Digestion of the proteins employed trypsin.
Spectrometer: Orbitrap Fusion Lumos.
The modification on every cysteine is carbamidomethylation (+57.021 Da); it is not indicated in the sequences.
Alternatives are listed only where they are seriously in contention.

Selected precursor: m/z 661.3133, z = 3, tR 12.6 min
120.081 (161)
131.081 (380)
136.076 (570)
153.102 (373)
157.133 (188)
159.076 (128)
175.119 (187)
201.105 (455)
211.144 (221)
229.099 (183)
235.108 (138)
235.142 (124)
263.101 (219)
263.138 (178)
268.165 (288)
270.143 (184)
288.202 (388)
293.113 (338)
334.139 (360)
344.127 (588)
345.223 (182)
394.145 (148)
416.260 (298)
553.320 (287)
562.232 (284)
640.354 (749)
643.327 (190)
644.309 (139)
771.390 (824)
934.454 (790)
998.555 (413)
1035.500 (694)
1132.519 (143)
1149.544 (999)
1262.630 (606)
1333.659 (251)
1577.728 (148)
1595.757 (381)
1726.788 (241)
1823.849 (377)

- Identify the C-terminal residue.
  Arginine [R].

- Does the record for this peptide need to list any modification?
  No reportable modification.

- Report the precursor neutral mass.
  Neutral mass = 3 × (m/z − 1.00728) = 1980.918 Da.

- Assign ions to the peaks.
  120.081 immonium F
131.081 a2
136.076 immonium Y
159.076 b2
175.119 y1
201.105 internal-PM-CO
229.099 internal-PM
235.108 internal-DF-CO
263.101 internal-DF
288.202 y2
334.139 internal-DFA
344.127 internal-PMD
345.223 y3
394.145 internal-MDF
416.260 y4
553.320 y5
562.232 internal-PMDFA
640.354 y6
771.390 y7
934.454 y8
1035.500 y9
1132.519 y10-NH3
1149.544 y10
1262.630 y11
1333.659 y12
1595.757 y14
1726.788 y15
1823.849 y16

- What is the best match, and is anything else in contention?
  SAPMDFALNTYMSHAGIR
Conf.: 99%
Other possibilities: none found